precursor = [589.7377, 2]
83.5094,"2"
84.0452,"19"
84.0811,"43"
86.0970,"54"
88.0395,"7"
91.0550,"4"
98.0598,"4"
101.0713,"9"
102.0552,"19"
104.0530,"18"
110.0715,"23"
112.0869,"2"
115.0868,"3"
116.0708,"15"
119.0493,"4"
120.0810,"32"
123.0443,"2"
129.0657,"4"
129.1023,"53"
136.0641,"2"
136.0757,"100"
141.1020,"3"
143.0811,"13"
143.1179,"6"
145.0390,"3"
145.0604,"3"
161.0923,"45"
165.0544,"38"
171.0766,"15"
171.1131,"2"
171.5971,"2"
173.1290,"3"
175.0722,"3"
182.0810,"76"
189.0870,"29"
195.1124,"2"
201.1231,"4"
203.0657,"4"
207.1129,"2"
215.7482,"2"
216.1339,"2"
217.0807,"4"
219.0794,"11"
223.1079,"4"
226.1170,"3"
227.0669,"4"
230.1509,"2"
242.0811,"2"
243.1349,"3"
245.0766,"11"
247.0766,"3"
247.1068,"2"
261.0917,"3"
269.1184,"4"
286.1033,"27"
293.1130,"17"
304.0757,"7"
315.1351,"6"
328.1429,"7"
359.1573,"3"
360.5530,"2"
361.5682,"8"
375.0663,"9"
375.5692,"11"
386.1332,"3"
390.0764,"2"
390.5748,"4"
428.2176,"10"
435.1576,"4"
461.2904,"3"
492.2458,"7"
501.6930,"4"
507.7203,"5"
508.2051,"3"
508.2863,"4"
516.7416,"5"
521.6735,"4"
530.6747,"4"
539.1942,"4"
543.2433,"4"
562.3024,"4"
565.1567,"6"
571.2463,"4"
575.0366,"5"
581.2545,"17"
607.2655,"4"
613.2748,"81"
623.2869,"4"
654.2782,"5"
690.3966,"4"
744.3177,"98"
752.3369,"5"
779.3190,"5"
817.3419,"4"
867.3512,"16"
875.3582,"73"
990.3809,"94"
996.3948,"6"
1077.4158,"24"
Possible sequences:
  TSDMMGRMSY (0.99)
Calculated mass: 1177.4566 Da
Error: +3.6 ppm
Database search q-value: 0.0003
Protein match: AT-rich interactive domain-containing protein 1A (ARID1A, O14497)
Species: Homo sapiens
Measured neutral mass: 1177.461 Da
Order taken from the database: G6-R7, M8-S9
Assignments: 182.0810 y1, 613.2748 y5, 744.3177 y6, 875.3582 y7, 990.3809 y8, 1077.4158 y9, 189.0870 b2, 435.1576 b4, 779.3190 b7, 171.0766 b2-H2O, 286.1033 b3-H2O, 161.0923 a2, 175.0722 internal SD-CO, 203.0657 internal SD, 219.0794 internal MS, 247.0766 internal DM, 88.0395 immonium D, 104.0530 immonium M, 112.0869 immonium R-NH3, 136.0757 immonium Y

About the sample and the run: Source species: Homo sapiens. Recorded for this sample: extract: MHC class I immunoprecipitated peptides. Undigested sample; no protease applied. Which instrument? orbitrap.